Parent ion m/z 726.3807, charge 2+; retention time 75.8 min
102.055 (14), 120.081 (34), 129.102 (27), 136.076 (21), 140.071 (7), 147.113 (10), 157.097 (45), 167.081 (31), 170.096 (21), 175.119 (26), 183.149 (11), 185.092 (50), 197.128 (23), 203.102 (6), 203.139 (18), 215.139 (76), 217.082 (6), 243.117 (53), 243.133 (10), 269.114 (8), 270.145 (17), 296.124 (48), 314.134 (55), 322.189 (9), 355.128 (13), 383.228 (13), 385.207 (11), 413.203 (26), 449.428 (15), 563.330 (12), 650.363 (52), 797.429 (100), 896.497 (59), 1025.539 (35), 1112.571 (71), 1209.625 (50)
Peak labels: y1 at 175.12, y2 at 322.19, y4 at 563.33, y5 at 650.36, y6 at 797.43, y7 at 896.50, y8 at 1025.54, y9 at 1112.57, y10 at 1209.63, b2 at 243.13, a1 at 102.06, a2 at 215.14, internal-PS-CO at 157.10, internal-PS-H2O at 167.08, internal-PS at 185.09, internal-SE at 217.08, internal-PSE-H2O at 296.12, internal-PSE at 314.13, internal-PSEV at 413.20, Imm-F at 120.08
Top hit: ELPSEVFSQLFR
Confidence in the match: confident, 99%
Monoisotopic mass: 1450.7456 Da
Mass error: +0.8 ppm
Share of listed intensity explained: 75%
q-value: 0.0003
Source protein: Carboxypeptidase N subunit 2 (CPN2, A0A9L0SFU2)
Precursor neutral mass: 1450.747 Da
Residues whose order the peaks leave open: E1-L2, Q9-L10

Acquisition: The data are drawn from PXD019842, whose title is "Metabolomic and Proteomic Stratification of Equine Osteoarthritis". Sample source (organism): Equus caballus. Experimental condition: material: synovial fluid; extract: ProteoMiner depleted. Proteins were cut into peptides with trypsin. For these measurements the instrument was Q Exactive.